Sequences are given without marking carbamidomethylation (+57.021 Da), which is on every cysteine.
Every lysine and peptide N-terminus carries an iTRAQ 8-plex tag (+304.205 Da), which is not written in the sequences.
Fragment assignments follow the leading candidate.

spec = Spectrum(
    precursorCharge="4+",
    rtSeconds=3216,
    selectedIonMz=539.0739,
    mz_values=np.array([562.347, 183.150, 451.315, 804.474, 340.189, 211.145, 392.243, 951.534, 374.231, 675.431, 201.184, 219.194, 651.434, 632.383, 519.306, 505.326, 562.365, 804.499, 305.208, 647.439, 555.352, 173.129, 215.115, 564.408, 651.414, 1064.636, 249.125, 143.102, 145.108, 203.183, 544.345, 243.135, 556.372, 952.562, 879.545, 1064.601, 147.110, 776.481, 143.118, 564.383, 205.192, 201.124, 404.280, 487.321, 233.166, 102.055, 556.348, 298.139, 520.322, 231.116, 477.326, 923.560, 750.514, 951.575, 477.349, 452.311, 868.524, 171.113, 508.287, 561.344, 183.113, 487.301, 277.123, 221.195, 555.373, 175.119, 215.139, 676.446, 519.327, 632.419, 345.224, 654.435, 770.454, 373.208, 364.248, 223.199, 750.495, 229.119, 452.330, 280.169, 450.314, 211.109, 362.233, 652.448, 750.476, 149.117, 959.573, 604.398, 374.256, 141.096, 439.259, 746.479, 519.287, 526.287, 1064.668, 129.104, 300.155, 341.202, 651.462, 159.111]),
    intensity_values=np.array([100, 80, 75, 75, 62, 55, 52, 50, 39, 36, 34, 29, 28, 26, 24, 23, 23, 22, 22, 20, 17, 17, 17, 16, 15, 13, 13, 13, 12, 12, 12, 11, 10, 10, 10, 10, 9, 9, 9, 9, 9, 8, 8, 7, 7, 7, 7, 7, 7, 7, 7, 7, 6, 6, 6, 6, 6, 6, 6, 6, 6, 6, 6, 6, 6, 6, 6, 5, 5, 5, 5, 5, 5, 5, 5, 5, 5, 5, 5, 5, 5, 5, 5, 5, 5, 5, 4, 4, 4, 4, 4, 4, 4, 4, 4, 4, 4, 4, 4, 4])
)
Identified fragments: 451.315 y1; 564.408 y2; 651.434 y3; 750.495 y4; 879.545 y5; 392.243 b1; 505.326 b2; 562.347 b3; 675.431 b4; 804.474 b5; 951.534 b6; 1064.636 b7; 487.321 b2-H2O; 544.345 b3-H2O; 364.248 a1; 477.326 a2; 647.439 a4; 776.481 a5; 300.155 internal GIE; 340.189 internal PLE; 439.259 internal PLEV; 526.287 internal PLEVS; 102.055 imm(E); 305.208 whole tag; 452.311 y1 iso1; 652.448 y3 iso1
Best match: SLGIEFIPLEVSLK
ID confidence: 0.50
Other possibilities: SLGLEFIPLEVSLK 0.50
Observed mass: 2152.266 Da
Likely co-fragmented peptide: VDLIVDVPILGR (3+), giving 175.119 y1; 345.224 y3; 519.306 b2; 555.352 y5; 632.383 b3; 654.435 y6; 868.524 y8; 959.573 b6

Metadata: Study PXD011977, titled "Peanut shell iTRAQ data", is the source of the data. Biological source: Arachis hypogaea. Sample conditions: run type: fraction series; material: shell; extract: high-pH reversed-phase peptide fraction; itraq channels: mixed treatment conditions. The sample was digested using trypsin. These spectra were measured on TripleTOF 5600.